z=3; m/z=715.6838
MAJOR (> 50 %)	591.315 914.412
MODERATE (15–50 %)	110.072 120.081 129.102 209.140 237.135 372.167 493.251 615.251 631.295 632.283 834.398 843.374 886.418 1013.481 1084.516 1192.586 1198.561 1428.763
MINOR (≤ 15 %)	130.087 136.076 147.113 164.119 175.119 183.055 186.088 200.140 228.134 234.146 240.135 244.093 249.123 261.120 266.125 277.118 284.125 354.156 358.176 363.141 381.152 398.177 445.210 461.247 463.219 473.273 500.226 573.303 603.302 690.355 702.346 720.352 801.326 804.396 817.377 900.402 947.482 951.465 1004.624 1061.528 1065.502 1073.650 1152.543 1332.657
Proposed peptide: INEHHPDAVANINEPPYSK
Certainty: 99%
Monoisotopic mass: 2144.0287 Da
Backbone bonds with an ion: 12 of 18
Interpreted peaks: 110.07 immonium H | 129.10 y1-H2O | 130.09 y1-NH3 | 136.08 immonium Y | 147.11 y1 | 186.09 int(AN) | 200.14 a2 | 228.13 b2 | 234.15 y2 | 244.09 int(NE) | 261.12 int(PY) | 284.13 int(PDA) | 358.18 int(PPY) | 363.14 int(NEH-H2O) | 381.15 int(NEH) | 445.21 int(PPYS) | 573.30 y5-H2O | 591.32 y5 | 603.30 a5 | 631.30 b5 | 702.35 y6-H2O | 720.35 y6 | 817.38 y7-NH3 | 834.40 y7 | 843.37 b7 | 886.42 y16-NH3 2+ | 914.41 b8 | 947.48 y8 | 1013.48 b9 | 1061.53 y9 | 1084.52 b10 | 1198.56 b11

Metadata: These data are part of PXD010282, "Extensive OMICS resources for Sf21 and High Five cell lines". Organisms in this study: Spodoptera frugiperda and Trichoplusia ni. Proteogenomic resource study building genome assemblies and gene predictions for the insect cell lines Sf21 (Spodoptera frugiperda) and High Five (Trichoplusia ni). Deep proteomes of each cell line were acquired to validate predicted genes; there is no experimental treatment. Sample details: strain: Sf21; material: cells; extract: tryptic peptides, high pH reversed-phase prefractionated; method: MaxQuant Andromeda peak list, HCD FTMS. Digest: trypsin. These are deconvoluted peaks, so an ion of higher charge, the precursor included, can appear at its 1+ m/z.